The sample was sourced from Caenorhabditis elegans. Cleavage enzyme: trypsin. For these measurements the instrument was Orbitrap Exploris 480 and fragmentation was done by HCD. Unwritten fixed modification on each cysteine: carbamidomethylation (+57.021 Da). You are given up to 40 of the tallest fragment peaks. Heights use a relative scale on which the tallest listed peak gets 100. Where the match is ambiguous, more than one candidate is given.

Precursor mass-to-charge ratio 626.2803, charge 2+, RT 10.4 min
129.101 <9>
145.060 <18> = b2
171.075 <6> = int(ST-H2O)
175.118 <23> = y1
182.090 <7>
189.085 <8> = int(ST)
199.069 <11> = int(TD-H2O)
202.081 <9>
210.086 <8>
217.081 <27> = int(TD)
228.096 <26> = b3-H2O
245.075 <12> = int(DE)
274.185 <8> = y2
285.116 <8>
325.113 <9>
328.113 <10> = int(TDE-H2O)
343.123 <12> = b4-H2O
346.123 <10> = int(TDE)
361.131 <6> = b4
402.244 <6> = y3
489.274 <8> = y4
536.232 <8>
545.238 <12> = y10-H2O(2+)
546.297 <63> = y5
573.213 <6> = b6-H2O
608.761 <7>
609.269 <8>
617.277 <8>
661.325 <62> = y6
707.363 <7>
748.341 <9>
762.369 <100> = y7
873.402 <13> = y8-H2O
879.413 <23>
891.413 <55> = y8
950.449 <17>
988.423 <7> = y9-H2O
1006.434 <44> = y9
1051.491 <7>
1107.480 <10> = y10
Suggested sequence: GSTDETDGSQVR
Estimated probability: 90%
Modified residues: none
Formula: C47H78N16O24
Theoretical neutral mass: 1250.5375 Da
Mass error: +6.8 ppm
Backbone bonds with an ion: 10 of 11
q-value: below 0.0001
From protein: Serine/threonine-protein kinase sel-5 (sel-5, G5ECQ3)
Observed mass: 1250.546 Da